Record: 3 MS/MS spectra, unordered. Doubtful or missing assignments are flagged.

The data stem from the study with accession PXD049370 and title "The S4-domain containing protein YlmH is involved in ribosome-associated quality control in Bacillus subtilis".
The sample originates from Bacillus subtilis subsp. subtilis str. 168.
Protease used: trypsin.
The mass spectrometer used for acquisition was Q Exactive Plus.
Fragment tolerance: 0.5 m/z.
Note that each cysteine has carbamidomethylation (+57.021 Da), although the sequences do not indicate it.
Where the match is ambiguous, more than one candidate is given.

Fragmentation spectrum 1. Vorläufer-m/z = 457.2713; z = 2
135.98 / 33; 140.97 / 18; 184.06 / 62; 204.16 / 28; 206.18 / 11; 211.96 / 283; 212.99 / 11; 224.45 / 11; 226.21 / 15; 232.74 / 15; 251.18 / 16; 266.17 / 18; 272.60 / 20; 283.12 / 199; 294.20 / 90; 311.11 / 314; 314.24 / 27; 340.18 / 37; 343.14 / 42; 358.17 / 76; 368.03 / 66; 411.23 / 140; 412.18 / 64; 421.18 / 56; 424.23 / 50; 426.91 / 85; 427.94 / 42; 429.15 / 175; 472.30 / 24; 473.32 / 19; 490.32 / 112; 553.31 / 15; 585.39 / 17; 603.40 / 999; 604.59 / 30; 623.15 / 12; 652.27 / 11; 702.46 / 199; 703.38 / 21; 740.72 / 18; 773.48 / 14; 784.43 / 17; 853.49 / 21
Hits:
  (+26)-NAVIETLK | high
Taxon: Bacillus subtilis
Order not shown by the fragments: N1-A2, T6-K8
Ions assigned: 490.32 y4, 603.40 y5, 702.46 y6, 211.96 b2, 311.11 b3, 424.23 b4, 553.31 b5, 472.30 y4-H2O, 294.20 b3-NH3, 184.06 a2, 283.12 a3, 604.59 y5 iso1, 703.38 y6 iso1

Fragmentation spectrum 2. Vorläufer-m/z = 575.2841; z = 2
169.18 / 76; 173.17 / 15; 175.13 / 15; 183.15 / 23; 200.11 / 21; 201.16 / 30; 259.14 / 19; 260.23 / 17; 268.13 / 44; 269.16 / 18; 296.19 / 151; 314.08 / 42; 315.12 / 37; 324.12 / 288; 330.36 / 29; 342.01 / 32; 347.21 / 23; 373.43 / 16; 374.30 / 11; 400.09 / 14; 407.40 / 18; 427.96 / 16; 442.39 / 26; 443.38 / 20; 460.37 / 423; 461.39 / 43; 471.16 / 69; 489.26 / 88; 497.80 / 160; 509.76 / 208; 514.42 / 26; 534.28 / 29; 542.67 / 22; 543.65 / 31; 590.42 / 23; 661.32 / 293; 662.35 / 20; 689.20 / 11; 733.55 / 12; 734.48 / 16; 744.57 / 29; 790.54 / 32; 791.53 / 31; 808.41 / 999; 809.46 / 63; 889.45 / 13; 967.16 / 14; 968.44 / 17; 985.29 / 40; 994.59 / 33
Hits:
  (ac)-LWM(ox)AENTVK | moderate
Ions assigned: 347.21 y3, 590.42 y5, 661.32 y6, 808.41 y7, 994.59 y8, 497.80 y8++, 342.01 b2, 489.26 b3, 330.36 y3-NH3, 790.54 y7-H2O, 324.12 b2-H2O, 471.16 b3-H2O, 314.08 a2, 662.35 y6 iso1, 809.46 y7 iso1

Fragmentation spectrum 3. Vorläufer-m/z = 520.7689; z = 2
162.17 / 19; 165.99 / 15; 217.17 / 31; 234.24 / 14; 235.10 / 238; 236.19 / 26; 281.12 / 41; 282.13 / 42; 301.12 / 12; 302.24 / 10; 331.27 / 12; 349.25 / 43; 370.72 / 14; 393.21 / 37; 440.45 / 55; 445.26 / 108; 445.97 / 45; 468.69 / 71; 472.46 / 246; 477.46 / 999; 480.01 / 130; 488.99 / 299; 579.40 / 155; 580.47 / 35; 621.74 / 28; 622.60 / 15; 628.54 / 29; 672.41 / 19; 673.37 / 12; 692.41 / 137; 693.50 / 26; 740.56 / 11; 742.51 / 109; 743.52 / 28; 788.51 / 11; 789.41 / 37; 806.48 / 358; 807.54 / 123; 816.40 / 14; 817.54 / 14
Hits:
  PHNLGSIM(ox)R | very high
Taxon: Bacillus subtilis
Termini: one end was not made by the enzyme
Order not shown by the fragments: G5-R9
Ions assigned: 579.40 y5, 692.41 y6, 806.48 y7, 472.46 y8++, 235.10 b2, 349.25 b3, 789.41 y7-NH3, 217.17 b2-H2O, 445.26 b4-NH3, 580.47 y5 iso1, 693.50 y6 iso1, 807.54 y7 iso1